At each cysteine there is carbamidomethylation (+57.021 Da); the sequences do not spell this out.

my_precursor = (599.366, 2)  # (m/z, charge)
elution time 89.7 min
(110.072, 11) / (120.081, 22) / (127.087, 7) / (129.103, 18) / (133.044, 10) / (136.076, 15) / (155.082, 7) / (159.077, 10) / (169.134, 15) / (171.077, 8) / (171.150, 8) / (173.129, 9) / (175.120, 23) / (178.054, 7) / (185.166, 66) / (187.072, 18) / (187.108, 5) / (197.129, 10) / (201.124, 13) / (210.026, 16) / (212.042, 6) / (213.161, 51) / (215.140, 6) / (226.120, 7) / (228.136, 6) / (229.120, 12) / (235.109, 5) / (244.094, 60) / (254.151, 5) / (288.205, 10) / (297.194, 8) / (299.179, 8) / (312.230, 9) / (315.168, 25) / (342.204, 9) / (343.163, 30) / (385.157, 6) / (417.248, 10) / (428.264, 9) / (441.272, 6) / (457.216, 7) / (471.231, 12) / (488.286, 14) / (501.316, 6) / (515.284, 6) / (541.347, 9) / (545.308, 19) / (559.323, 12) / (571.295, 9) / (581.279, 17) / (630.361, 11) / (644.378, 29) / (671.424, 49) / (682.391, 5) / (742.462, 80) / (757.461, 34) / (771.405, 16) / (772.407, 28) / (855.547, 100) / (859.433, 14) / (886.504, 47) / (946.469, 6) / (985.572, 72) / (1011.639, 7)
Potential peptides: {"LVVELVQELR": "99%"}
Modifications: none
Chemical formula: C54H96N14O16
Matched intensity: 32%
Backbone bonds with an ion: 8 of 9
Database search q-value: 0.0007
Protein match: ALK and LTK ligand 2 (ALKAL2, Q6UX46)
Protein positions: 40-49
Precursor neutral mass: 1196.717 Da
Marked peaks:
m/z 175.120: y(1)
m/z 185.166: a(2)
m/z 213.161: b(2)
m/z 288.205: y(2)
m/z 312.230: b(3)
m/z 342.204: VEL internal
m/z 417.248: y(3)
m/z 441.272: b(4)
m/z 545.308: y(4)
m/z 644.378: y(5)
m/z 757.461: y(6)
m/z 886.504: y(7)
m/z 985.572: y(8)
Likely also present: DAGVIAGLNVLR (2+), giving b(2) 187.072, b(3) 244.094, b(4) 343.163, y(4) 501.316, y(6) 671.424, y(7) 742.462, y(8) 855.547, y(10) 1011.639

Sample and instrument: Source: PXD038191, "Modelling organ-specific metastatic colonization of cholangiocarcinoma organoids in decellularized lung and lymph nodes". The sample material stems from Homo sapiens. Conditions of this sample: material: decellularized lung tissue. Proteolytic enzyme: trypsin. MS2 spectra: HCD, acquired on Orbitrap Fusion Lumos.